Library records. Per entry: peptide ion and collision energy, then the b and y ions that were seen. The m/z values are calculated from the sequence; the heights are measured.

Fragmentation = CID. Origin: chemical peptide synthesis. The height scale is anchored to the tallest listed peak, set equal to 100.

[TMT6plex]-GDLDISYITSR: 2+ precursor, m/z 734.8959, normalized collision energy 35
ion at 262.151, 1 "y2"
ion at 287.192, 2 "b1"
ion at 363.199, 2 "y3"
ion at 402.219, 35 "b2"
ion at 476.283, 3 "y4"
ion at 515.303, 6 "b3"
ion at 630.330, 100 "b4"
ion at 639.346, 6 "y5"
ion at 726.378, 20 "y6"
ion at 743.414, 8 "b5"
ion at 830.446, 13 "b6"
ion at 839.462, 85 "y7"
ion at 954.489, 9 "y8"
ion at 993.509, 19 "b7"
ion at 1067.573, 29 "y9"
ion at 1106.593, 15 "b8"
ion at 1182.600, 3 "y10"
ion at 1207.641, 4 "b9"
ion at 1294.673, 5 "b10"

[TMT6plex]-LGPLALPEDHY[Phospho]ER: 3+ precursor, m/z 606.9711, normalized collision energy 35
ion at 342.629, 8 "y4++"
ion at 343.254, 4 "b1"
ion at 400.276, 9 "b2"
ion at 464.663, 2 "y6++"
ion at 513.190, 100 "y7++"
ion at 547.191, 6 "y3"
ion at 569.732, 9 "y8++"
ion at 610.413, 7 "b4"
ion at 636.861, 1 "b10++"
ion at 681.450, 50 "b5"
ion at 684.250, 8 "y4"
ion at 758.376, 2 "b11++"
ion at 794.534, 45 "b6"
ion at 799.277, 8 "y5"
ion at 822.897, 7 "b12++"
ion at 928.320, 3 "y6"
ion at 1020.629, 2 "b8"
ion at 1025.372, 32 "y7"
ion at 1135.656, 2 "b9"

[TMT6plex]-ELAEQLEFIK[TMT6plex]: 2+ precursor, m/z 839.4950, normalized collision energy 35
ion at 359.213, 48 "b1"
ion at 376.276, 81 "y1"
ion at 472.297, 48 "b2"
ion at 489.360, 41 "y2"
ion at 543.334, 47 "b3"
ion at 636.428, 96 "y3"
ion at 672.377, 79 "b4"
ion at 765.471, 75 "y4"
ion at 800.435, 73 "b5"
ion at 878.555, 59 "y5"
ion at 913.519, 62 "b6"
ion at 1006.613, 49 "y6"
ion at 1042.562, 100 "b7"
ion at 1135.656, 58 "y7"
ion at 1189.630, 78 "b8"
ion at 1206.693, 66 "y8"
ion at 1302.714, 83 "b9"
ion at 1319.777, 60 "y9"

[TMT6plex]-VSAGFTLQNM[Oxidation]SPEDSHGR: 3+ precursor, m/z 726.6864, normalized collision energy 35
ion at 232.140, 6 "y2"
ion at 329.239, 8 "b1"
ion at 350.654, 2 "y6++"
ion at 369.199, 10 "y3"
ion at 399.180, 13 "y7++"
ion at 416.271, 8 "b2"
ion at 442.696, 15 "y8++"
ion at 456.231, 23 "y4"
ion at 487.308, 8 "b3"
ion at 516.214, 6 "y9++"
ion at 544.329, 6 "b4"
ion at 571.258, 17 "y5"
ion at 573.236, 23 "y10++"
ion at 637.265, 13 "y11++"
ion at 691.398, 38 "b5"
ion at 693.807, 42 "y12++"
ion at 700.301, 100 "y6"
ion at 744.331, 2 "y13++"
ion at 792.445, 38 "b6"
ion at 797.354, 58 "y7"
ion at 881.894, 2 "y16++"
ion at 884.386, 40 "y8"
ion at 905.529, 27 "b7"
ion at 925.410, 10 "y17++"
ion at 973.959, 8 "b16++"
ion at 1002.470, 6 "b17++"
ion at 1031.421, 13 "y9"
ion at 1033.588, 31 "b8"
ion at 1145.464, 15 "y10"
ion at 1147.631, 10 "b9"
ion at 1273.523, 4 "y11"
ion at 1294.666, 6 "b10"
ion at 1381.698, 2 "b11"

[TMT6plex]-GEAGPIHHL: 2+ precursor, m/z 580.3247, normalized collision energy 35
ion at 269.161, 38 "y2"
ion at 406.220, 15 "y3"
ion at 416.234, 9 "b2"
ion at 446.248, 52 "b7++"
ion at 487.271, 4 "b3"
ion at 514.777, 83 "b8++"
ion at 519.304, 2 "y4"
ion at 544.293, 7 "b4"
ion at 616.357, 2 "y5"
ion at 641.346, 2 "b5"
ion at 673.378, 3 "y6"
ion at 744.415, 5 "y7"
ion at 754.430, 40 "b6"
ion at 873.458, 1 "y8"
ion at 891.489, 100 "b7"

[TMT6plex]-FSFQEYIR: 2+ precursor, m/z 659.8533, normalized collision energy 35
ion at 288.203, 4 "y2"
ion at 377.239, 11 "b1"
ion at 451.266, 39 "y3"
ion at 464.271, 16 "b2"
ion at 580.309, 7 "y4"
ion at 611.339, 20 "b3"
ion at 708.367, 11 "y5"
ion at 739.398, 26 "b4"
ion at 855.436, 18 "y6"
ion at 868.440, 100 "b5"
ion at 942.468, 61 "y7"
ion at 1031.504, 66 "b6"
ion at 1144.588, 41 "b7"

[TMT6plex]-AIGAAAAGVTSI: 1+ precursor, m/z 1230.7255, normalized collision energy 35
ion at 414.291, 10 "b2"
ion at 471.313, 17 "b3"
ion at 542.350, 32 "b4"
ion at 613.387, 53 "b5"
ion at 684.424, 62 "b6"
ion at 755.461, 64 "b7"
ion at 812.483, 82 "b8"
ion at 911.551, 100 "b9"
ion at 930.525, 2 "y11"
ion at 1012.599, 53 "b10"
ion at 1099.631, 20 "b11"

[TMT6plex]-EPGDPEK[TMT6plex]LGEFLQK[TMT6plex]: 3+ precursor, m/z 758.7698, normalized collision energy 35
ion at 359.213, 15 "b1"
ion at 376.276, 3 "y1"
ion at 504.334, 4 "y2"
ion at 606.337, 5 "b7++"
ion at 617.418, 3 "y3"
ion at 628.314, 78 "b4"
ion at 662.879, 5 "b8++"
ion at 691.390, 2 "b9++"
ion at 710.950, 12 "y8++"
ion at 764.487, 3 "y4"
ion at 823.998, 100 "y10++"
ion at 829.445, 4 "b11++"
ion at 854.409, 3 "b6"
ion at 881.511, 1 "y11++"
ion at 885.988, 3 "b12++"
ion at 950.017, 3 "b13++"
ion at 950.551, 8 "y6"
ion at 958.548, 36 "y13++"
ion at 1063.635, 3 "y7"